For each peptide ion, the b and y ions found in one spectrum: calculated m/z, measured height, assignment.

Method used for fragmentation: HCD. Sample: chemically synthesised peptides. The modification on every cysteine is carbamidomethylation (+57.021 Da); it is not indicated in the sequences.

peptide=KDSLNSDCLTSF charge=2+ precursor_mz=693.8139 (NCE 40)
166.086 = 999 (y_1), 244.129 = 200 (b_2), 253.118 = 689 (y_2), 331.161 = 60 (b_3), 354.166 = 30 (y_3),
380.677 = 60 (b_7^2), 444.245 = 90 (b_4), 517.235 = 50 (b_9^2), 558.288 = 100 (b_5), 645.320 = 70 (b_6),
760.347 = 310 (b_7), 920.378 = 180 (b_8), 1033.462 = 60 (b_9)

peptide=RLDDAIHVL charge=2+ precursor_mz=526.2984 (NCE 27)
132.102 = 10 (y_1), 231.170 = 60 (y_2), 368.229 = 70 (y_3), 385.219 = 20 (b_3), 411.217 = 999 (b_7^2),
460.751 = 300 (b_8^2), 500.246 = 50 (b_4), 552.350 = 20 (y_5), 571.283 = 40 (b_5), 684.367 = 470 (b_6),
821.426 = 140 (b_7)

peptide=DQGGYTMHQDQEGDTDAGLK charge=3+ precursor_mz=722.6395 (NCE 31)
147.113 = 318 (y_1), 244.093 = 736 (b_2), 260.197 = 132 (y_2), 301.114 = 187 (b_3), 317.218 = 176 (y_3),
388.255 = 527 (y_4), 503.282 = 55 (y_5), 604.330 = 307 (y_6), 707.316 = 483 (y_13^2), 719.357 = 66 (y_7),
772.836 = 132 (y_14^2), 776.378 = 483 (y_8), 823.360 = 220 (y_15^2), 890.346 = 88 (b_8), 904.891 = 154 (y_16^2),
905.421 = 296 (y_9), 933.402 = 154 (y_17^2), 961.913 = 999 (y_18^2), 1018.405 = 121 (b_9), 1148.507 = 285 (y_11),
1276.565 = 143 (y_12)

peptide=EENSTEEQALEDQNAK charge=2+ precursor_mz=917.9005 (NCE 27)
147.113 = 90 (y_1), 218.150 = 110 (y_2), 259.092 = 210 (b_2), 332.193 = 190 (y_3), 373.135 = 160 (b_3),
460.167 = 100 (b_4), 460.251 = 250 (y_4), 561.215 = 90 (b_5), 573.275 = 20 (y_10^2), 575.278 = 599 (y_5),
688.320 = 40 (y_12^2), 690.258 = 130 (b_6), 704.321 = 929 (y_6), 788.858 = 60 (y_14^2), 817.405 = 809 (y_7),
819.300 = 80 (b_7), 853.379 = 40 (y_15^2), 888.442 = 999 (y_8), 947.359 = 90 (b_8), 1016.501 = 529 (y_9),
1018.396 = 150 (b_9), 1131.480 = 70 (b_10), 1145.543 = 749 (y_10), 1260.523 = 40 (b_11), 1274.586 = 609 (y_11),
1375.634 = 380 (y_12), 1462.666 = 200 (y_13), 1576.708 = 60 (y_14)

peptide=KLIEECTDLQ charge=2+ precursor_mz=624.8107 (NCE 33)
147.076 = 979 (y_1), 242.186 = 130 (b_2), 260.160 = 130 (y_2), 307.181 = 10 (b_5^2), 355.270 = 280 (b_3),
387.197 = 20 (b_6^2), 437.721 = 10 (b_7^2), 484.313 = 150 (b_4), 495.234 = 70 (b_8^2), 551.776 = 20 (b_9^2),
613.356 = 180 (b_5), 773.386 = 110 (b_6), 874.434 = 80 (b_7), 989.461 = 999 (b_8), 1102.545 = 330 (b_9)

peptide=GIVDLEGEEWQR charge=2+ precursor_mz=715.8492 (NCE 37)
171.113 = 450 (b_2), 175.119 = 290 (y_1), 270.181 = 90 (b_3), 303.178 = 110 (y_2), 385.208 = 120 (b_4),
489.257 = 320 (y_3), 618.299 = 290 (y_4), 747.342 = 100 (y_5), 804.363 = 999 (y_6), 933.406 = 699 (y_7),
1046.490 = 470 (y_8), 1161.517 = 549 (y_9), 1260.585 = 140 (y_10)

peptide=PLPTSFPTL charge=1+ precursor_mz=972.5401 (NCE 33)
211.144 = 400 (b_2), 233.150 = 140 (y_2), 308.197 = 100 (b_3), 330.202 = 999 (y_3), 409.245 = 150 (b_4),
477.271 = 240 (y_4), 496.277 = 110 (b_5), 643.345 = 160 (b_6), 665.350 = 20 (y_6), 740.398 = 20 (b_7),
762.403 = 340 (y_7), 875.487 = 20 (y_8)

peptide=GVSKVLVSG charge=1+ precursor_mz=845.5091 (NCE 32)
157.097 = 40 (b_2), 244.129 = 80 (b_3), 262.140 = 30 (y_3), 372.224 = 290 (b_4), 471.293 = 999 (b_5),
584.377 = 699 (b_6), 602.387 = 60 (y_6), 683.445 = 629 (b_7), 689.419 = 50 (y_7), 770.477 = 140 (b_8)